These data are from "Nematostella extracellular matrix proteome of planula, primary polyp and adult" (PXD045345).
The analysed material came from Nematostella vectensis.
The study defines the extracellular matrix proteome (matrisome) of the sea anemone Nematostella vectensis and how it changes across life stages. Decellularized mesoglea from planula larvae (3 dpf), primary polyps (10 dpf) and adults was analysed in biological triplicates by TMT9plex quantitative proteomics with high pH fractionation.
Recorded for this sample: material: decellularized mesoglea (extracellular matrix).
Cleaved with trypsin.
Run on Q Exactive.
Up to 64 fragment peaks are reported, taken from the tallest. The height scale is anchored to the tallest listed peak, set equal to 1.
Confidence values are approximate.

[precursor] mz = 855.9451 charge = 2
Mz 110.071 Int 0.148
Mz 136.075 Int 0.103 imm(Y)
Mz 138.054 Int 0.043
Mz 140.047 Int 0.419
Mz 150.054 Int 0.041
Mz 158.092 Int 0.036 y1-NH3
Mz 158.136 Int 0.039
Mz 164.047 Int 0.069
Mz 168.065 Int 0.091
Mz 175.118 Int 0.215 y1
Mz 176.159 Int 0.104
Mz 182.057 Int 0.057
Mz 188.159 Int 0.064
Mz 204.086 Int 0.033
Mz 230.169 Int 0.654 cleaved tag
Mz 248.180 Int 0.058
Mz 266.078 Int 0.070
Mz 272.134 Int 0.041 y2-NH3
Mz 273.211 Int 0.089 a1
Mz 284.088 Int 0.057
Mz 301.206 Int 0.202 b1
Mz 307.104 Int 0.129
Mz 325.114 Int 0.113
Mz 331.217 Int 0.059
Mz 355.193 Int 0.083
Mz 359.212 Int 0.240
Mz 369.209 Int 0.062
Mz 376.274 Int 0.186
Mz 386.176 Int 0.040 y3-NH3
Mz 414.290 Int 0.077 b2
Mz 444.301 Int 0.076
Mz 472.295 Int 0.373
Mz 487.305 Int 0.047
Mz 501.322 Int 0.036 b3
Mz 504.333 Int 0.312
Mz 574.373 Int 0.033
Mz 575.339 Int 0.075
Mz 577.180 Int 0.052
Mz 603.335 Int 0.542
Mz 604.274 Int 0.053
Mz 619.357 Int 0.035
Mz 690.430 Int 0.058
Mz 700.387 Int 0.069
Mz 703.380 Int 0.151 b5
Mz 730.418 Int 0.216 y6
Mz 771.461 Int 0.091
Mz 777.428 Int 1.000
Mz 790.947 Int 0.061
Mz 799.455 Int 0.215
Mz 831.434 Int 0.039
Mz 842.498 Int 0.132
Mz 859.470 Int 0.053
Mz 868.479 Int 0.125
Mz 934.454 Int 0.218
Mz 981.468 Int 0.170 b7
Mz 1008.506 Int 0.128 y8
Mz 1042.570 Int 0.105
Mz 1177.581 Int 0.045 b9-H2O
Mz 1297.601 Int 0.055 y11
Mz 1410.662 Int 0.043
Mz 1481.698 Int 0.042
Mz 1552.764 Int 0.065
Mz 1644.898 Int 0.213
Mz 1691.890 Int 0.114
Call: (tmt)-ALSSDYDLTINNR
Confidence in the match: confident, 99%
Also possible: none close
Modifications: a TMT 6/10/11-plex tag on the N-terminus
Formula: C70[13C]4H120N19[15N]O26
Error: -1.8 ppm
Intensity explained: 26%
Bonds covered: 6 of 12
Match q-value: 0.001
From protein: Uncharacterized protein (NEMVEDRAFT_v1g127166, A7SQ46)
Protein positions: 416-428
Organism: Nematostella vectensis
Neutral mass: 1709.876 Da
Order not fixed by the main ion series: S4-D5, Y6-D7, L8-N12